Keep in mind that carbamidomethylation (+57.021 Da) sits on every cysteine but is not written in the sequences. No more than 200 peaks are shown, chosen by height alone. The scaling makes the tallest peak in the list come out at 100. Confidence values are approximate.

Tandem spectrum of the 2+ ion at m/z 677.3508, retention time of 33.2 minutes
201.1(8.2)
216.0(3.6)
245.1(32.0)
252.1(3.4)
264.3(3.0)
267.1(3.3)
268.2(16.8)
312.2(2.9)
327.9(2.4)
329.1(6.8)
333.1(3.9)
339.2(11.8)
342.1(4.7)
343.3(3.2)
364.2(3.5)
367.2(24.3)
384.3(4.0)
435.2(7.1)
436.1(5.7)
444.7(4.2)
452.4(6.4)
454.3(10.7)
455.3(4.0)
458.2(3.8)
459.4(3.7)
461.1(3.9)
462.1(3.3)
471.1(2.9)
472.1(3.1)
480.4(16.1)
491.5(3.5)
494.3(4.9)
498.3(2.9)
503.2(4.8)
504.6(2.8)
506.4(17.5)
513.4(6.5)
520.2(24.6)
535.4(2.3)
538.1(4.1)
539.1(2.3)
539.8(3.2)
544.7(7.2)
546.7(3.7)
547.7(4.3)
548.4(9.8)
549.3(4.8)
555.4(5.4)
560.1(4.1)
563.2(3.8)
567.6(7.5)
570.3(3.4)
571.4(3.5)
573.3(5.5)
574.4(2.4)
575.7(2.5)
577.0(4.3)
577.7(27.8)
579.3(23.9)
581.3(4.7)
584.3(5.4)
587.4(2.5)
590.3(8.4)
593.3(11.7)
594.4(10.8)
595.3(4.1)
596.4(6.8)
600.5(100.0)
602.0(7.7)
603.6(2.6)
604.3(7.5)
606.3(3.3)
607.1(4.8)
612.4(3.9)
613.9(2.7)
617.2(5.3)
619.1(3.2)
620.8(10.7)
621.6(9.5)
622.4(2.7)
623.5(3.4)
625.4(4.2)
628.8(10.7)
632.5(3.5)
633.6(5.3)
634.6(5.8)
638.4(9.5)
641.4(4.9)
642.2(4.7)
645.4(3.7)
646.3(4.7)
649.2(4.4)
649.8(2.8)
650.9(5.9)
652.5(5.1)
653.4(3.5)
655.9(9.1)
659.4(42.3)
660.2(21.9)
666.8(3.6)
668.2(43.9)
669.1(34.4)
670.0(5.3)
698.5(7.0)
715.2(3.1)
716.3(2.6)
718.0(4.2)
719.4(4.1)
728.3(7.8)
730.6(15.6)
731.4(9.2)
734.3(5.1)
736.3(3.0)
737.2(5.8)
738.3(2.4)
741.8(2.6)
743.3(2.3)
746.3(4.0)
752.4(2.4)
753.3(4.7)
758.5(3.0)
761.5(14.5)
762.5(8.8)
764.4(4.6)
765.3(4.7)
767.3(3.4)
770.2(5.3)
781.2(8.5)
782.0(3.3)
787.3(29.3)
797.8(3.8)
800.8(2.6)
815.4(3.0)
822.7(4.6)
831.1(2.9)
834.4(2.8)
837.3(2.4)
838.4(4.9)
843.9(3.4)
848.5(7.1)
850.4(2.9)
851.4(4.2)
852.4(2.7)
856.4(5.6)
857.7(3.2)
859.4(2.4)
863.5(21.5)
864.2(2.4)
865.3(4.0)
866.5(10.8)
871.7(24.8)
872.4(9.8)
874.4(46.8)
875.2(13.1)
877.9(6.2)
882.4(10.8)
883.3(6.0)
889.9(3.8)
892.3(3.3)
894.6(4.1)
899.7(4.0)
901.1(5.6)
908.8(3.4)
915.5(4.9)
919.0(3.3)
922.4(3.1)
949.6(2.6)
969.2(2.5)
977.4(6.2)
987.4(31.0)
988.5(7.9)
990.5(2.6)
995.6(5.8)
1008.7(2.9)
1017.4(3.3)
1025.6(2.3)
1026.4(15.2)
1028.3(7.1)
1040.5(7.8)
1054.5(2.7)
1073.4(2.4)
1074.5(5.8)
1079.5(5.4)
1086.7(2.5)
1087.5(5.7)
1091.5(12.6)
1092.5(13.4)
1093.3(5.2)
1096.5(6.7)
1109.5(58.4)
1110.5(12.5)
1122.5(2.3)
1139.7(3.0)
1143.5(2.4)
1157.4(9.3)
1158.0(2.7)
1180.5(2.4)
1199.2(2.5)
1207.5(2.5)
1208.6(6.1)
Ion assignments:
506.4: y4
593.3: y5
730.6: y6
787.3: y7
874.4: y8
987.4: y9
1157.4: y11
579.3: y11++
628.8: y12++
268.2: b3
367.2: b4
480.4: b5
761.5: b8
848.5: b9
1079.5: b11
1207.5: b12
339.2: a4
668.2: p-H2O++
731.4: y6 M+1
762.5: b8 M+1
875.2: y8 M+1
988.5: y9 M+1
Best match: PVAVLSGHSCAQK
Posterior probability: 0.99
Next best: n/a
Modifications: only the fixed ones; Formula: C57H96N18O18S; Calculated mass: 1352.6871 Da; Error: -0.0 ppm; Matched intensity: 24%; Backbone bonds with an ion: 11 of 12; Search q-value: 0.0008; Protein: IgGFc-binding protein (FCGBP, Q9Y6R7); Location: 219-231; Taxon: Homo sapiens; Neutral mass: 1352.687 Da; Specificity: one end was not made by the enzyme; Residues the ladder does not order: C10-A11

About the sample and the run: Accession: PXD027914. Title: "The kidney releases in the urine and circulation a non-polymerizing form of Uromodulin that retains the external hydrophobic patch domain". Taxon: Homo sapiens. The sample: method: Orbitrap Fusion Lumos, trypsin digest, CID. Digestion was done with trypsin. MS2 fragmentation method: CID. Expect fragment mass errors of up to 0.5 m/z.